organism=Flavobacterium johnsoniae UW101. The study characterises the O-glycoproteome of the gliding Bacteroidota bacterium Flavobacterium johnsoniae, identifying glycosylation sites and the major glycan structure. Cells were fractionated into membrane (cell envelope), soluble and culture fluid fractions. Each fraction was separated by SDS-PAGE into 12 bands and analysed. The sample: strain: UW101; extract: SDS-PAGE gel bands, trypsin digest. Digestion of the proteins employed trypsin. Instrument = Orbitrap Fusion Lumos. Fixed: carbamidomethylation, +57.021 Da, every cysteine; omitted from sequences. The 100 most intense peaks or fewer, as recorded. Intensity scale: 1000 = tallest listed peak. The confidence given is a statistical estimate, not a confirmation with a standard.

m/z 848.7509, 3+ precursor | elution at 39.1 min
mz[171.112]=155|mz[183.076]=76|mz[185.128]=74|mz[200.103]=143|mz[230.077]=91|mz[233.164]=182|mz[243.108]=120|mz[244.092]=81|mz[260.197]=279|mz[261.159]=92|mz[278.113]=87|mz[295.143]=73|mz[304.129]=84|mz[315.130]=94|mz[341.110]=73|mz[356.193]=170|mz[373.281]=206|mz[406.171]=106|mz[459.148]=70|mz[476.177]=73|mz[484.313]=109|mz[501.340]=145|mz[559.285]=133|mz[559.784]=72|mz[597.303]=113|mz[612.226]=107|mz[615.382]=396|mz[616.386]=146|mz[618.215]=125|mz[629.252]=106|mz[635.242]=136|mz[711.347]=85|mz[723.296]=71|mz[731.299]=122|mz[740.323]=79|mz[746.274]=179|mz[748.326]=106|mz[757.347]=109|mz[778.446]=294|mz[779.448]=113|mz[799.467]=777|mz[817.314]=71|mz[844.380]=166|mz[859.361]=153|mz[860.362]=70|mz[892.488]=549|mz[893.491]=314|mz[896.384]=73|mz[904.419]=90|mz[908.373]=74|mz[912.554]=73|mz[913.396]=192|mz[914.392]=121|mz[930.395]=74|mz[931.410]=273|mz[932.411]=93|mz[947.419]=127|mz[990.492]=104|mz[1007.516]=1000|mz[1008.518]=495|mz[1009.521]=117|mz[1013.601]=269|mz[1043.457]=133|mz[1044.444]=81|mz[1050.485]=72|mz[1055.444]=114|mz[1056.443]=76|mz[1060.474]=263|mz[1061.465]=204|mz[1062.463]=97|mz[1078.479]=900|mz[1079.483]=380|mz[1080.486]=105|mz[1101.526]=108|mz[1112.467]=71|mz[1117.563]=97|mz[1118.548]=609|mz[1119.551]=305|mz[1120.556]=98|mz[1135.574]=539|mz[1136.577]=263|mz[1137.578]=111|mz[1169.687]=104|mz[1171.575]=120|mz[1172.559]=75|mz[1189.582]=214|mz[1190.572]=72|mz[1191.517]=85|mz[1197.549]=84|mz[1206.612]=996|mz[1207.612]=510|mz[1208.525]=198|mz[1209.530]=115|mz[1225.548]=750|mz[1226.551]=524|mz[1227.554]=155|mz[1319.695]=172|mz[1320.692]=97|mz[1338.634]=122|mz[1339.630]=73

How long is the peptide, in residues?
Number of residues: 22.

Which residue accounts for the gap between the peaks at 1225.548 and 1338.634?
A difference of 113.086 is observed; it matches leucine or isoleucine (L/I), residue mass 113.084.

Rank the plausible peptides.
GIDDNNKSSFFIAQDNYNQLLK
How sure: very strong, 99%

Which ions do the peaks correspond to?
260.197 y2, 373.281 y3, 501.340 y4, 615.382 y5, 778.446 y6, 892.488 y7, 1007.516 y8, 1135.574 y9, 1206.612 y10, 1319.695 y11, 171.112 b2, 629.252 b6, 757.347 b7, 844.380 b8, 931.410 b9, 1078.479 b10, 1225.548 b11, 1338.634 b12, 484.313 y4-NH3, 990.492 y8-NH3, 1117.563 y9-H2O, 1118.548 y9-NH3, 559.285 y9-H2O++, 1189.582 y10-NH3, 612.226 b6-NH3, 740.323 b7-NH3, 913.396 b9-H2O, 1060.474 b10-H2O, 1208.525 b11-NH3, 1050.485 a10, 1197.549 a11, 185.128 IA internal, 200.103 AQ internal, 230.077 DN internal, 233.164 FI-CO internal, 243.108 NQ internal, 244.092 QD internal, 261.159 FI internal, 278.113 NY internal, 295.143 FF internal, 315.130 AQD internal, 356.193 NQL internal, 406.171 YNQ internal, 459.148 DDNN internal, 559.784 y9-H2O++ 13C, 616.386 y5 13C, 779.448 y6 13C, 893.491 y7 13C, 914.392 b9-H2O 13C, 932.411 b9 13C, 1008.518 y8 13C, 1009.521 y8 13C2, 1079.483 b10 13C, 1080.486 b10 13C2, 1119.551 y9-NH3 13C, 1120.556 y9-NH3 13C2, 1136.577 y9 13C, 1137.578 y9 13C2, 1207.612 y10 13C, 1209.530 b11-NH3 13C, 1226.551 b11 13C, 1227.554 b11 13C2, 1320.692 y11 13C, 1339.630 b12 13C

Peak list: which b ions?
b2, b6, b7, b8, b9, b10, b11 and b12.